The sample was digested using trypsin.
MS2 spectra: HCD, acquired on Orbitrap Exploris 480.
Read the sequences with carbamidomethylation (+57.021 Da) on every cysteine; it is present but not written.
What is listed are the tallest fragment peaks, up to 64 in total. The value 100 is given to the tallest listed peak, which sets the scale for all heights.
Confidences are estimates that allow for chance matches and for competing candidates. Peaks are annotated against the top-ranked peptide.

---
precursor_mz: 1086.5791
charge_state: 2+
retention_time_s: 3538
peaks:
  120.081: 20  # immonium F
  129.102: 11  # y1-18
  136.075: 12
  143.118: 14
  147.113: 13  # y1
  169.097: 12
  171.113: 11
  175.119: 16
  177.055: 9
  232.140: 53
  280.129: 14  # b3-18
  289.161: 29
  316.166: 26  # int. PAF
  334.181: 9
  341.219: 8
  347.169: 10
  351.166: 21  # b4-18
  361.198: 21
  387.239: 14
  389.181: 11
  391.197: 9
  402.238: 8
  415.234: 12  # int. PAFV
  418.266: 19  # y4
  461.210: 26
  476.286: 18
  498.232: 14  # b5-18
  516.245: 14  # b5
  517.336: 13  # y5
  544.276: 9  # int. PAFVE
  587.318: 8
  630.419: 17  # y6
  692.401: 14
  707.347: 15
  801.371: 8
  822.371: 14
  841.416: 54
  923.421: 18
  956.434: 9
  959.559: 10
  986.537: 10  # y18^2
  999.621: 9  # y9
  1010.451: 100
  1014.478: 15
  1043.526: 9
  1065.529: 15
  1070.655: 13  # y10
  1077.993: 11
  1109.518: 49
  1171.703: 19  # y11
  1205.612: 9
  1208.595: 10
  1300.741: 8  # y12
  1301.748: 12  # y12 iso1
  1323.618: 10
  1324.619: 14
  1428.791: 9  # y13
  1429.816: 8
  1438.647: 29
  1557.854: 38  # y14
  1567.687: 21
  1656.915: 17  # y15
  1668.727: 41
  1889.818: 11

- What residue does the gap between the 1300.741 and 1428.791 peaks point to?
  Gap of 128.050 observed, consistent with residue mass 128.059 for glutamine (Q).

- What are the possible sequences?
  EAPAFVEQETAQQILVTGIK
Match confidence: high

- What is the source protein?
  ATP synthase subunit beta (LOC100797948, A0A0R4J4C8, Glycine max), residues 196 to 215; it is shared, with other genes numbering 1.

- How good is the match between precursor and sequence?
  Against the calculated m/z of 1086.5810, the error is -1.7 ppm.

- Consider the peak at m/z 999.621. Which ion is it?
  At m/z 999.621: y9, corresponding to the last 9 residues (QQILVTGIK), charge 1+.

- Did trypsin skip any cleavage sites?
  No missed cleavages.